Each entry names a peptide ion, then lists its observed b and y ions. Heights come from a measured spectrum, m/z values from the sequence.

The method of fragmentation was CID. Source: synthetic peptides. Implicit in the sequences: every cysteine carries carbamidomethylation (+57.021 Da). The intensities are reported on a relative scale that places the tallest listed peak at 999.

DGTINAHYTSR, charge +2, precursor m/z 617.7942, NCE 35
173.056 1 b2
175.119 10 y1
262.151 13 y2
274.103 26 b3
332.164 20 y5++
355.167 2 b7++
363.199 49 y3
367.683 9 y6++
387.187 7 b4
424.704 49 y7++
481.246 87 y8++
487.222 5 b9++
501.230 14 b5
526.262 114 y4
530.738 11 b10++
531.770 43 y9++
560.281 999 y10++
572.267 37 b6
663.321 143 y5
709.326 41 b7
734.358 91 y6
848.401 188 y7
872.390 28 b8
961.485 23 y8
973.437 14 b9
1060.469 20 b10
1062.533 2 y9
1119.554 1 y10

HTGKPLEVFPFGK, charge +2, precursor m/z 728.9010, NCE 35
239.114 188 b2
296.135 27 b3
351.203 50 y3
382.208 4 b7++
412.221 33 y7++
424.230 193 b4
448.255 477 y4
505.277 37 b9++
517.289 25 y9++
521.283 44 b5
553.803 53 b10++
581.337 110 y10++
595.324 257 y5
627.338 100 b11++
634.367 54 b6
655.848 254 b12++
660.372 396 y12++
694.392 206 y6
763.410 129 b7
823.435 68 y7
862.478 228 b8
936.519 35 y8
1009.547 581 b9
1033.572 999 y9
1106.599 13 b10
1161.667 66 y10
1218.688 511 y11
1253.668 61 b11
1310.689 88 b12
1319.736 69 y12

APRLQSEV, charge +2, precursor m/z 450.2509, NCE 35
118.086 1 y1
169.097 5 b2
247.129 22 y2
283.674 18 b5++
325.198 51 b3
327.190 42 b6++
334.161 99 y3
366.206 7 y6++
391.711 999 b7++
414.732 168 y7++
438.282 39 b4
462.219 7 y4
566.341 397 b5
575.304 23 y5
653.373 158 b6
731.405 25 y6
782.416 403 b7
828.457 6 y7

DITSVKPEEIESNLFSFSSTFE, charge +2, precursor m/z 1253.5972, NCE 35
396.177 51 y3
417.198 34 b4
483.209 81 y4
516.266 134 b5
570.241 300 y5
621.317 165 b11++
644.361 59 b6
664.833 36 b12++
717.309 243 y6
741.414 60 b7
778.396 107 b14++
804.341 678 y7
851.930 85 b15++
870.457 96 b8
895.446 102 b16++
951.409 683 y8
968.981 140 b17++
995.968 152 y17++
999.499 227 b9
1012.497 179 b18++
1045.502 141 y18++
1064.494 308 y9
1089.018 515 y19++
1106.536 350 b20++
1112.583 481 b10
1139.542 449 y20++
1178.536 186 y10
1180.071 294 b21++
1196.084 110 y21++
1241.626 230 b11
1265.568 48 y11
1328.658 258 b12
1394.611 251 y12
1442.701 408 b13
1507.695 155 y13
1555.785 863 b14
1636.738 117 y14
1702.853 999 b15
1765.780 23 y15
1789.885 292 b16
1862.833 400 y16
1936.954 452 b17
1990.928 256 y17

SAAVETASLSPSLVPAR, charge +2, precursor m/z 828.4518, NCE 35
246.156 1 y2
329.182 15 b4
343.209 611 y3
442.277 202 y4
458.225 23 b5
470.285 2 y9++
549.319 1 y11++
555.361 36 y5
559.272 30 b6
599.843 2 y12++
630.309 77 b7
642.393 65 y6
664.364 14 y13++
713.899 18 y14++
717.341 66 b8
739.446 999 y7
749.417 9 y15++
826.478 1 y8
917.457 387 b10
939.562 168 y9
1014.510 8 b11
1026.594 336 y10
1097.631 89 y11
1101.542 9 b12
1198.679 79 y12
1214.626 97 b13
1313.695 565 b14
1327.722 46 y13
1410.747 1 b15
1426.790 3 y14
1481.785 17 b16

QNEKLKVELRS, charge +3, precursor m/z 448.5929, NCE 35
131.579 1 y2++
188.121 1 y3++
243.109 33 b2
250.627 5 b4++
252.642 4 y4++
262.151 31 y2
302.177 293 y5++
307.169 4 b5++
366.224 377 y6++
371.216 86 b6++
372.151 36 b3
375.235 714 y3
420.751 96 b7++
422.766 278 y7++
485.272 32 b8++
486.814 677 y8++
500.246 15 b4
504.278 916 y4
551.335 205 y9++
603.346 999 y5
608.356 100 y10++
613.330 88 b5
619.864 9 b10++
731.441 74 y6
741.425 24 b6
840.494 2 b7
844.525 19 y7
972.620 1 y8
1082.620 1 b9

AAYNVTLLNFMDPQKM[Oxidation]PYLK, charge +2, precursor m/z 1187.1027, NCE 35
420.188 20 b4
423.260 8 y3
519.256 58 b5
520.313 235 y4
620.304 27 b6
633.815 7 y10++
667.348 80 y5
707.349 6 y11++
733.388 97 b7
764.370 10 y12++
795.443 47 y6
820.912 48 y13++
846.472 156 b8
853.932 11 b15++
877.454 68 y14++
923.502 7 y7
927.450 70 b16++
927.978 70 y15++
960.515 72 b9
977.512 47 y16++
1020.555 999 y8
1057.508 43 b18++
1107.583 190 b10
1114.050 60 b19++
1116.066 36 y18++
1135.582 139 y9
1151.584 22 y19++
1238.624 73 b11
1266.622 114 y10
1353.651 224 b12
1413.691 85 y11
1450.703 4 b13
1527.733 185 y12
1578.762 64 b14
1640.818 318 y13
1706.857 35 b15
1753.902 77 y14
1853.892 95 b16
1854.949 191 y15
1950.945 1 b17
1954.018 8 y16

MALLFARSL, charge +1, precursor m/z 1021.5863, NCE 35
316.169 123 b3
375.235 77 y3
429.253 119 b4
446.272 61 y4
576.321 173 b5
593.341 64 y5
647.359 158 b6
706.425 85 y6
803.460 999 b7
819.509 71 y7
890.492 378 b8
890.546 378 y8

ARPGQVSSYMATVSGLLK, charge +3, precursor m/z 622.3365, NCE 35
187.144 10 y3++
215.655 6 y4++
228.146 11 b2
255.643 3 b5++
259.171 2 y5++
260.197 34 y2
305.177 9 b6++
325.198 2 b3
348.693 16 b7++
359.229 9 y7++
373.281 13 y3
382.220 14 b4
392.209 24 b8++
430.302 529 y4
460.268 37 y9++
473.741 103 b9++
510.278 20 b5
517.334 250 y5
539.261 307 b10++
541.799 30 y10++
574.779 155 b11++
585.315 43 y11++
609.347 38 b6
616.403 86 y6
625.303 2 b12++
678.366 11 y13++
696.379 34 b7
717.451 152 y7
718.354 999 b14++
742.395 20 y14++
746.864 21 b15++
770.906 64 y15++
783.411 21 b8
788.488 145 y8
819.432 29 y16++
897.483 4 y17++
919.528 69 y9
946.474 34 b9
1077.515 9 b10
1082.591 12 y10
1148.552 4 b11
1169.623 7 y11
1256.656 2 y12